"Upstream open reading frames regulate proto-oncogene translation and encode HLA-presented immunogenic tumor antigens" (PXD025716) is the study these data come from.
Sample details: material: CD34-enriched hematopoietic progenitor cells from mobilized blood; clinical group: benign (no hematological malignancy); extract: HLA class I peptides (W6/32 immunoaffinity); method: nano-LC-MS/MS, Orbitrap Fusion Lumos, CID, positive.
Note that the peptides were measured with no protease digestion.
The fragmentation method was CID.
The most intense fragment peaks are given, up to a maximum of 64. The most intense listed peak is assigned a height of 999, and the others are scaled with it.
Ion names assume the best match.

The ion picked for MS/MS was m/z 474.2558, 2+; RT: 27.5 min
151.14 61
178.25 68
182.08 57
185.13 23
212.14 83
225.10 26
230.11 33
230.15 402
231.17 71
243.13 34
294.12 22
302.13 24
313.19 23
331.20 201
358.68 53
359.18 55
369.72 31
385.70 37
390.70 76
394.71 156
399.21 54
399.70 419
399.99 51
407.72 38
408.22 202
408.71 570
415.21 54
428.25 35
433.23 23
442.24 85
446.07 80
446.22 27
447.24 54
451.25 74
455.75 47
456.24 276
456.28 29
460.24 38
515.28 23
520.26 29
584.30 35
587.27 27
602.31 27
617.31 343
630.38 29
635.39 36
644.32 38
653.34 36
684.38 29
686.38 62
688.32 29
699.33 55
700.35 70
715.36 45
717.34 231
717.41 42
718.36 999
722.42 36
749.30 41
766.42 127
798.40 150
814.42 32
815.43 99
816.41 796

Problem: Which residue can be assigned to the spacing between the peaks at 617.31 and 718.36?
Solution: Difference 101.05, in line with threonine (T) (residue mass 101.05).

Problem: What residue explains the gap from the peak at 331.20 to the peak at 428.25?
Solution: Delta = 97.05; match: proline (P) (residue mass 97.05).

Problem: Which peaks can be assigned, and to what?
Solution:
mz,ion
231.17,y2 +VL
433.23,y4 +SD
520.26,y5 +S
617.31,y6 +P
718.36,y7 +T
230.15,b2 +TK
331.20,b3 +T
428.25,b4 +P
515.28,b5 +S
602.31,b6 +S
717.34,b7 +D
359.18,b7²⁺
816.41,b8 +V
408.71,b8²⁺
415.21,y4-H2O
700.35,y7-H2O
212.14,b2-H2O
313.19,b3-H2O
584.30,b6-H2O
699.33,b7-H2O
798.40,b8-H2O
399.70,b8-H2O²⁺
302.13,internal SDV

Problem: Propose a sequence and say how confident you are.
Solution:
  TKTPSSDVL (confident, 99%)

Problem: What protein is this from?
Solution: Histone-binding protein RBBP4 (RBBP4, Q09028), residues 142 to 150; the same sequence is also encoded elsewhere (other genes: 1).